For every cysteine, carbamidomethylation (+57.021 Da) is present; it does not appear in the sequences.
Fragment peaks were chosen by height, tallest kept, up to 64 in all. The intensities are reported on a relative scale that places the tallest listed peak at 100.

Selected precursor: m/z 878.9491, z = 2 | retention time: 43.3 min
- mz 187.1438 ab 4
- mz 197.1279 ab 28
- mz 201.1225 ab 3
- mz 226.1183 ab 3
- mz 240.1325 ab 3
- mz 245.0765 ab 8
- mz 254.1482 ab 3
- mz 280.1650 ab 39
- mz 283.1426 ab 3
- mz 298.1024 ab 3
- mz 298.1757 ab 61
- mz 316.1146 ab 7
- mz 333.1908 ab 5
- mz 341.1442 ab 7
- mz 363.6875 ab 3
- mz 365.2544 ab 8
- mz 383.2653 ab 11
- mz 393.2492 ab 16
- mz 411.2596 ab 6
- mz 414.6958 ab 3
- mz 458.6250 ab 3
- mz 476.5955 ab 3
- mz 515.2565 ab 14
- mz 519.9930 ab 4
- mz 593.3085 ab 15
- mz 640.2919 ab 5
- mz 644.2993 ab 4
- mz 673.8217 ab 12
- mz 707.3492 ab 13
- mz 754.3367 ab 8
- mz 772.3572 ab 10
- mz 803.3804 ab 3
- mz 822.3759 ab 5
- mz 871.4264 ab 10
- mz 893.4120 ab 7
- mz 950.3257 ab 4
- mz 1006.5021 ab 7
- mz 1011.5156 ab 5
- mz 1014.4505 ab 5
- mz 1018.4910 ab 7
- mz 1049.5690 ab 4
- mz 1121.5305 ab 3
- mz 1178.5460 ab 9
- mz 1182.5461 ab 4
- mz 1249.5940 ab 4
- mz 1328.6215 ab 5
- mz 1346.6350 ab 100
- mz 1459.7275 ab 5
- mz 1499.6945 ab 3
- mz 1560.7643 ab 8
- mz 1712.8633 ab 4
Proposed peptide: PVTIPAGDIADNPYWK - 99%
Chemical formula: C82H121N19O24
Theoretical neutral mass: 1755.8832 Da
Precursor mass error: +0.3 ppm
Explained intensity: 72%
Bonds covered: 12 of 15
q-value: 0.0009
Protein match: NADH-ubiquinone oxidoreductase-like protein (CTHT_0063510, G0SEF0)
Position in protein: 67-82
Peptide ends: one end was not made by the enzyme
Stretches of unproven order: P1-V2, P13-Y14, W15-K16
Interpreted peaks:
- mz 187.1438 ab 4 label none
- mz 197.1279 ab 28 label b2
- mz 201.1225 ab 3 label internal VT
- mz 226.1183 ab 3 label internal PAG
- mz 240.1325 ab 3 label none
- mz 245.0765 ab 8 label none
- mz 254.1482 ab 3 label none
- mz 280.1650 ab 39 label b3-H2O
- mz 283.1426 ab 3 label none
- mz 298.1024 ab 3 label none
- mz 298.1757 ab 61 label b3
- mz 316.1146 ab 7 label none
- mz 333.1908 ab 5 label y2
- mz 341.1442 ab 7 label internal PAGD
- mz 363.6875 ab 3 label none
- mz 365.2544 ab 8 label none
- mz 383.2653 ab 11 label a4
- mz 393.2492 ab 16 label b4-H2O
- mz 411.2596 ab 6 label b4
- mz 414.6958 ab 3 label none
- mz 458.6250 ab 3 label none
- mz 476.5955 ab 3 label none
- mz 515.2565 ab 14 label none
- mz 519.9930 ab 4 label none
- mz 593.3085 ab 15 label y4
- mz 640.2919 ab 5 label none
- mz 644.2993 ab 4 label none
- mz 673.8217 ab 12 label y12²⁺
- mz 707.3492 ab 13 label y5
- mz 754.3367 ab 8 label none
- mz 772.3572 ab 10 label none
- mz 803.3804 ab 3 label none
- mz 822.3759 ab 5 label y6
- mz 871.4264 ab 10 label none
- mz 893.4120 ab 7 label y7
- mz 950.3257 ab 4 label none
- mz 1006.5021 ab 7 label y8
- mz 1011.5156 ab 5 label none
- mz 1014.4505 ab 5 label none
- mz 1018.4910 ab 7 label none
- mz 1049.5690 ab 4 label none
- mz 1121.5305 ab 3 label y9
- mz 1178.5460 ab 9 label y10
- mz 1182.5461 ab 4 label none
- mz 1249.5940 ab 4 label y11
- mz 1328.6215 ab 5 label y12-H2O
- mz 1346.6350 ab 100 label y12
- mz 1459.7275 ab 5 label y13
- mz 1499.6945 ab 3 label none
- mz 1560.7643 ab 8 label y14
- mz 1712.8633 ab 4 label none

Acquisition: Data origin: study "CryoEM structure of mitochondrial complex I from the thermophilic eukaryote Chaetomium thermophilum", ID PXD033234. Sample: Thermochaetoides thermophila. Experimental condition: material: purified mitochondrial complex I. Enzyme: trypsin. Data were collected with HCD fragmentation on Orbitrap Fusion Lumos.